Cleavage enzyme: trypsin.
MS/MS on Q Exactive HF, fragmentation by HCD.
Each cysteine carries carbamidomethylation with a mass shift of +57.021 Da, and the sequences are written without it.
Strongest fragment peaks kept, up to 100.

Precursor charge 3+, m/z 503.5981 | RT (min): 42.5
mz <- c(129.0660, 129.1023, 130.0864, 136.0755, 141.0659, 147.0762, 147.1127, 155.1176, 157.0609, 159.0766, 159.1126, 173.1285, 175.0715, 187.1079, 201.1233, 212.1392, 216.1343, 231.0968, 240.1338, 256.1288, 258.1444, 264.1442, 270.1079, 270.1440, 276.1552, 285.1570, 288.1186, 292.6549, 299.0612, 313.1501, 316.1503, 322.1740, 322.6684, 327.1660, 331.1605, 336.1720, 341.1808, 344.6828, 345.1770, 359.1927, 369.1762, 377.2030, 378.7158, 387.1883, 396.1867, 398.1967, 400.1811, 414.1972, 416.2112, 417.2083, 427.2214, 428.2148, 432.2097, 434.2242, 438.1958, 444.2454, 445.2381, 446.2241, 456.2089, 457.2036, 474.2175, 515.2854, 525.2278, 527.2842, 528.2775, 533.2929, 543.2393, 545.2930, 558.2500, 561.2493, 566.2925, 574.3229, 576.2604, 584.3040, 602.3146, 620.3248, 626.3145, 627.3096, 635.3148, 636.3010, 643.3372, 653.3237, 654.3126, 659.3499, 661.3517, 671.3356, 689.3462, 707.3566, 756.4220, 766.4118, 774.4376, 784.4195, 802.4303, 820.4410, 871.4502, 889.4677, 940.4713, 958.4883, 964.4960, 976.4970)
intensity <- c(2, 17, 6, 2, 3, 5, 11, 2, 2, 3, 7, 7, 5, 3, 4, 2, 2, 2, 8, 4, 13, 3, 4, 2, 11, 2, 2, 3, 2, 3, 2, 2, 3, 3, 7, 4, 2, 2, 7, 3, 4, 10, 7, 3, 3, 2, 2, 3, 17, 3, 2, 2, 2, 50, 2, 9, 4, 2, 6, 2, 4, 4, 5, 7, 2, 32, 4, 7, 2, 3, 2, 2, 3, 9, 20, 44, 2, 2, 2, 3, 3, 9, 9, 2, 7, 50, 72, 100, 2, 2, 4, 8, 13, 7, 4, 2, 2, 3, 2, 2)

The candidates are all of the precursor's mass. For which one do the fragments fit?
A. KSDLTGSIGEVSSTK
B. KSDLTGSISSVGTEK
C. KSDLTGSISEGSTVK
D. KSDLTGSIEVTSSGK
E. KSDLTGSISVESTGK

B = KSDLTGSISSVGTEK. Matched b and y ions by option: 12 for A, 20 for B, 15 for C, 14 for D and 16 for E.

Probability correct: 99%
Peaks accounted for:
147.1127: y1
276.1552: y2
377.2030: y3
434.2242: y4
533.2929: y5
620.3248: y6
707.3566: y7
820.4410: y8
964.4960: y10
216.1343: b2
331.1605: b3
444.2454: b4
545.2930: b5
602.3146: b6
689.3462: b7
345.1770: b7++
802.4303: b8
889.4677: b9
445.2381: b9++
976.4970: b10
129.1023: y1-H2O
130.0864: y1-NH3
258.1444: y2-H2O
359.1927: y3-H2O
416.2112: y4-H2O
515.2854: y5-H2O
313.1501: b3-H2O
427.2214: b4-NH3
527.2842: b5-H2O
264.1442: b5-H2O++
584.3040: b6-H2O
292.6549: b6-H2O++
671.3356: b7-H2O
336.1720: b7-H2O++
784.4195: b8-H2O
871.4502: b9-H2O
958.4883: b10-H2O
574.3229: a6
661.3517: a7
774.4376: a8
141.0659: int. TG-H2O
147.0762: int. SS-CO
157.0609: int. SS-H2O
159.0766: int. TG
159.1126: int. SV-CO
173.1285: int. SI-CO
175.0715: int. SS
187.1079: int. SV
201.1233: int. SI
231.0968: int. TE
270.1079: int. GTE-H2O
288.1186: int. GTE
316.1503: int. SDL
387.1883: int. DLTG